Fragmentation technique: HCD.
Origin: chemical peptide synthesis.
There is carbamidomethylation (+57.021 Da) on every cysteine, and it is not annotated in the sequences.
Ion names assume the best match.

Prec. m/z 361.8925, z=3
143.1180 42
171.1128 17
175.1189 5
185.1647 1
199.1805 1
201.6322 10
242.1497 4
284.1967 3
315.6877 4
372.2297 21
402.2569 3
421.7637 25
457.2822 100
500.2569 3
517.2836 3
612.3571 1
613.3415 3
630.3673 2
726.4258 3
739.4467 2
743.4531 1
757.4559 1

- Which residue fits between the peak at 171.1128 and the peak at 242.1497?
  The gap is 71.0369, which matches alanine (A), residue mass 71.0371.

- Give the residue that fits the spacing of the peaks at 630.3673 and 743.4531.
  Gap 113.0858: leucine or isoleucine (L/I), residue mass 113.0841.

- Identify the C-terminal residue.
  Arginine, symbol R.

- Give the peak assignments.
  {"175.1189": "y1", "402.2569": "y3", "201.6322": "y3^2", "517.2836": "y4", "630.3673": "y5", "315.6877": "y5^2", "743.4531": "y6", "372.2297": "y6^2", "421.7637": "y7^2", "457.2822": "y8^2", "171.1128": "b2", "242.1497": "b3", "500.2569": "y4-17", "612.3571": "y5-18", "613.3415": "y5-17", "726.4258": "y6-17", "143.1180": "a2", "284.1967": "int. LAV"}

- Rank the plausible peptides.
  GLAVLIDARR, secure, 99%

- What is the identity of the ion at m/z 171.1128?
  The ion b2 gives the peak at m/z 171.1128; it corresponds to the first 2 residues (GL), charge 1+.

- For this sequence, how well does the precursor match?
  Calculated m/z: 361.8926; error: -0.3 ppm.

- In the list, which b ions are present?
  b2 and b3.